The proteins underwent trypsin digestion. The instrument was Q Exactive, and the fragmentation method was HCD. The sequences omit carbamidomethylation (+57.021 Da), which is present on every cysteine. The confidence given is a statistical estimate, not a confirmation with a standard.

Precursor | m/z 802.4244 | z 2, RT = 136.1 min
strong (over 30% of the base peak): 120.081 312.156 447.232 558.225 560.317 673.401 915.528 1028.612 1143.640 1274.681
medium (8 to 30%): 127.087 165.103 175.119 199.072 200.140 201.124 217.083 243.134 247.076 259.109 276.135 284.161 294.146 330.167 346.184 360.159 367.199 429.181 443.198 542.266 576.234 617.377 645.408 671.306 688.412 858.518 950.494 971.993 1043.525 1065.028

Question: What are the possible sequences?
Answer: ESIMDLLELITGNR (confidence 99%)

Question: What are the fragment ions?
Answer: 175.119: y1; 199.072: b2-H2O; 201.124: internal-SI; 217.083: b2; 243.134: internal-LE; 247.076: internal-MD; 312.156: b3-H2O; 330.167: b3; 346.184: y3; 360.159: internal-IMD; 443.198: b4-H2O; 447.232: y4; 558.225: b5-H2O; 560.317: y5; 576.234: b5; 671.306: b6-H2O; 673.401: y6; 915.528: y8; 1028.612: y9; 1143.640: y10; 1274.681: y11